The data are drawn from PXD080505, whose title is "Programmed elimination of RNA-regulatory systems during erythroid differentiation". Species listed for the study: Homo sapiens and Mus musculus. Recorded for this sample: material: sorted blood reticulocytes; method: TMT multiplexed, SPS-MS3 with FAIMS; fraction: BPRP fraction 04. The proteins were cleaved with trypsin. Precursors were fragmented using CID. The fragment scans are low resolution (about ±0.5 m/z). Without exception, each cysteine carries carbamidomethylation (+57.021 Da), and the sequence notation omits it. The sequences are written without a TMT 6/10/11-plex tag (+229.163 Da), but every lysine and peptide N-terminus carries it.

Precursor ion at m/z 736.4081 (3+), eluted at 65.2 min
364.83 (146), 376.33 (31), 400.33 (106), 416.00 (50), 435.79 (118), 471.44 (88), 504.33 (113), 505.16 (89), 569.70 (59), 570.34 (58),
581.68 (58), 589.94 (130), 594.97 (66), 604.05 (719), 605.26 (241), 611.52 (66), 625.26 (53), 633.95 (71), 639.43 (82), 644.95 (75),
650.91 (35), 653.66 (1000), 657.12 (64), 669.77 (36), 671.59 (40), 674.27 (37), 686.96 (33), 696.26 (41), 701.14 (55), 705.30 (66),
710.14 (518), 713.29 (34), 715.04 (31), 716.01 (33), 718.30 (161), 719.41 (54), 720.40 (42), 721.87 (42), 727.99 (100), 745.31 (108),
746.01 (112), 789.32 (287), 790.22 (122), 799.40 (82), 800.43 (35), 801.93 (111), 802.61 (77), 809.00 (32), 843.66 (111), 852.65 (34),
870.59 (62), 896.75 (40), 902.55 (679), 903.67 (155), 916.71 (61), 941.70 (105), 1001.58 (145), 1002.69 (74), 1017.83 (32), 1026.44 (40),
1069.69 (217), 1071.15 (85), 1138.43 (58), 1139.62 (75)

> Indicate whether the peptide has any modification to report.
Negative.

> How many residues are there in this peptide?
Residues: 21.

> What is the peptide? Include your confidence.
ADLQAAAAQHVLALTGAGSGR
Probability: 0.99

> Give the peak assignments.
364.83  b5(2+)
376.33  y4
400.33  b6(2+)
435.79  b7(2+)
471.44  b8(2+)
504.33  y6
604.05  b10(2+)
633.95  y13(2+)
639.43  b4-18
653.66  b11(2+)
710.14  b12(2+)
718.30  y8
719.41  y8 iso1
745.31  b13(2+)
789.32  y9
790.22  y9 iso1
799.40  b6
800.43  b6 iso1
801.93  b14(2+)
843.66  b15-18(2+)
870.59  b7
896.75  y19(2+)
902.55  y10
903.67  y10 iso1
916.71  b17(2+)
941.70  b8
1001.58  y11
1002.69  y11 iso1
1069.69  b9

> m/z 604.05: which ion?
The annotation at m/z 604.05 is b10(2+), which stands for the first 10 residues (ADLQAAAAQH), charge 2+.

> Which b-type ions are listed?
b5, b6, b7, b8, b9, b10, b11, b12, b13, b14 and b17.

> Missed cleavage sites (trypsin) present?
No, none.